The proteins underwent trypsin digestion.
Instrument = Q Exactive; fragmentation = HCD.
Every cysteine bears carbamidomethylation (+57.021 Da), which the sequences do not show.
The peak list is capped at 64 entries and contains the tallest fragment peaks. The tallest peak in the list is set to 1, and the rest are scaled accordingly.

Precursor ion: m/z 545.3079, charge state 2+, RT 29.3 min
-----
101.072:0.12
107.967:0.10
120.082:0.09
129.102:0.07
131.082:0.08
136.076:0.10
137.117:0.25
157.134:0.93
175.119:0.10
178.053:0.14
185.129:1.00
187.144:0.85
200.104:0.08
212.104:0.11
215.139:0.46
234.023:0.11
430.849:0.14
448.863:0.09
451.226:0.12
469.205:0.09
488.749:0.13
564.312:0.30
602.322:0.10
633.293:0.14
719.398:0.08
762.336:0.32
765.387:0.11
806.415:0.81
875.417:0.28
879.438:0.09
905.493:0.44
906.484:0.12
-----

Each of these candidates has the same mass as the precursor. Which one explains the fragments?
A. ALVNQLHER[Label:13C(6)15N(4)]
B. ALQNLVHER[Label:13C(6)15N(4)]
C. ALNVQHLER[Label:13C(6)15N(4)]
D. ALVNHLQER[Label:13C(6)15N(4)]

ALVNQLHER[Label:13C(6)15N(4)] (A). Matches among the b and y ions: 5 for A, 3 for B, 3 for C and 3 for D.

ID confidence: 0.99
Annotation:
* 451.226 = y3
* 564.312 = y4
* 806.415 = y6
* 185.129 = b2
* 905.493 = b8
* 157.134 = a2
* 101.072 = imm. Q